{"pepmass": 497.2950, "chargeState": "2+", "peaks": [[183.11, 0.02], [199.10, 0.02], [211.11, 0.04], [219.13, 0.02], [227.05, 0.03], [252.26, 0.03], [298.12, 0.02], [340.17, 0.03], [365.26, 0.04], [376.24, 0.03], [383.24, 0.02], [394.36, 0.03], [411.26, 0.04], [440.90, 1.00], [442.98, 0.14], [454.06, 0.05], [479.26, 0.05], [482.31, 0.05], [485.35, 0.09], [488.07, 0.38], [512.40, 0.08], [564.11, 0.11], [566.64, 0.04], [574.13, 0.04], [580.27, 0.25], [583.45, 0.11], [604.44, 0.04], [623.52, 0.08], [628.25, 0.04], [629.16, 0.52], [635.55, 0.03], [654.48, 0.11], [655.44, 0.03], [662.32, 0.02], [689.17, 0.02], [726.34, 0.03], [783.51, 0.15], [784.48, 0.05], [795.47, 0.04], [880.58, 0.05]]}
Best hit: LPEAAFLAR(+6.02) (0.99)
PTMs: a heavy SILAC label on R9; Precursor error: +0.4 ppm; Intensity explained: 57%; Cleavages seen: 7 of 8; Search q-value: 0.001; Protein: Coatomer subunit beta' (COPB2, P35606); Residues: 751-759; Species: Homo sapiens; Neutral mass: 992.575 Da; Residues whose order the peaks leave open: A8-R9
Explained peaks:
m/z 183.11: a2
m/z 211.11: b2
m/z 252.26: y2
m/z 340.17: b3
m/z 365.26: y3
m/z 411.26: b4
m/z 440.90: y8++
m/z 482.31: b5
m/z 488.07: parent-H2O++
m/z 512.40: y4
m/z 583.45: y5
m/z 654.48: y6
m/z 655.44: y6 M+1
m/z 783.51: y7
m/z 784.48: y7 M+1
m/z 795.47: b8-H2O
m/z 880.58: y8

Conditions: The specimen is from Homo sapiens. SILAC (light/medium/heavy) GFP-Trap IP, SDS-PAGE, ten gel slices, in-gel trypsin digestion, nanoLC on LTQ Orbitrap Elite, CID in ion trap. Experimental condition: strain: Flp-In T-REx 293; material: cells; time: 3 h induction. enzyme=trypsin. These spectra were measured on LTQ Orbitrap Elite. Fragment masses are of low resolution, good to about 0.5 m/z.